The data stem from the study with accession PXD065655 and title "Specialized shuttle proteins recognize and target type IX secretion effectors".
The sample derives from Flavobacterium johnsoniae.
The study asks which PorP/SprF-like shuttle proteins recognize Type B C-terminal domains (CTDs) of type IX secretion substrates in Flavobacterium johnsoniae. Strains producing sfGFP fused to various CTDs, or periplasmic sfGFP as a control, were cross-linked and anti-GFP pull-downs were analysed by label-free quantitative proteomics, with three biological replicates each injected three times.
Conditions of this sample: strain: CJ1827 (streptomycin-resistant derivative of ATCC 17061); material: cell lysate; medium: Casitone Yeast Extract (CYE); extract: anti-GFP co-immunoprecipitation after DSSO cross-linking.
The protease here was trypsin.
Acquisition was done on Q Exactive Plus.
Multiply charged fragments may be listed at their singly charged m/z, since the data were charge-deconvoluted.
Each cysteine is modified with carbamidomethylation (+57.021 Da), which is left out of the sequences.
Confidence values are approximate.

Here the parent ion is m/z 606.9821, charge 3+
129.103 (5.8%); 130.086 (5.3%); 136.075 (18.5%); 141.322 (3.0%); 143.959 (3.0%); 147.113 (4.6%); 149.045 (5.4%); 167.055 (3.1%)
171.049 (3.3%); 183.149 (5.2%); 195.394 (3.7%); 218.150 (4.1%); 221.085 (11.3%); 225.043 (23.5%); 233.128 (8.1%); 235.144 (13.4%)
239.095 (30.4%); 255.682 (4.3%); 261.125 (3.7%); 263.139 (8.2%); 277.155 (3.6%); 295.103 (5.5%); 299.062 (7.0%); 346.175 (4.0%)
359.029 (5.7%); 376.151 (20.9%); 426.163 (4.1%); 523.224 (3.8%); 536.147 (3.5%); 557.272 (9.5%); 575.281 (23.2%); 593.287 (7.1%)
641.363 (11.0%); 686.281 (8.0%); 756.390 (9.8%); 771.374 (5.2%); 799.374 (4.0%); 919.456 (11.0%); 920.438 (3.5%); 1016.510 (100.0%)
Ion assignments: y1 147.11, y2 218.15, y5 641.36, y6 756.39, y7 919.46, y8 1016.51, b2 263.14, b6 593.29, y1-18 129.10, y1-17 130.09, b6-18 575.28, a2 235.14, int(PY-28) 233.13, int(PY) 261.13, int(YL) 277.16, int(PYD) 376.15, int(YDF) 426.16, int(PYDFY) 686.28, Y immonium 136.08
Plausible peptides:
- YVAGTTPIPYDFYLAK | 0.99
PTMs: none
Molecular formula: C89H127N17O24
Calculated monoisotopic mass: 1817.9240 Da
Precursor mass error: +0.3 ppm
Cleavages seen: 8 of 15
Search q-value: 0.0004
Measured neutral mass: 1817.924 Da
Stretches of unproven order: Y1-V2, A3-T6, P7-I8, F12-L14